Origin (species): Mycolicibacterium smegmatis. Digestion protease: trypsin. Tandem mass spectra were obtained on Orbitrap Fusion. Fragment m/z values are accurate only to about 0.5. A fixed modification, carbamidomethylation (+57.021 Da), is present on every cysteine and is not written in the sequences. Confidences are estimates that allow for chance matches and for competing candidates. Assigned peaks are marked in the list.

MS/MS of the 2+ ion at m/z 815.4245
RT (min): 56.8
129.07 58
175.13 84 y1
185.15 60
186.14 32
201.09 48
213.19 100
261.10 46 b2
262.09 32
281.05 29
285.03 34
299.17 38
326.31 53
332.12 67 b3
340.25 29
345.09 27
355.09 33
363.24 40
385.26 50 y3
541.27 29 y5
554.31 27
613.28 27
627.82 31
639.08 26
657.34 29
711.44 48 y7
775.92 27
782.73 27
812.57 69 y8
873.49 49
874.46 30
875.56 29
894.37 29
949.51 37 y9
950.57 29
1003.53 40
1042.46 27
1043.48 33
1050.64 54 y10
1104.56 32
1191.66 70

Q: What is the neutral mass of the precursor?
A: 1628.834 Da [(m/z − 1.00728) × 2].

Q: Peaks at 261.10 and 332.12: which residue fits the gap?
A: It works out to 71.02, which fits alanine (A) (residue mass 71.04).

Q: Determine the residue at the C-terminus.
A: Arginine (R)

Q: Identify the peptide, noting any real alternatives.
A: MEAFTTHTGIGVPLR
Assignment confidence: 99%

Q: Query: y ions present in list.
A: y1, y3, y5, y7, y8, y9 and y10.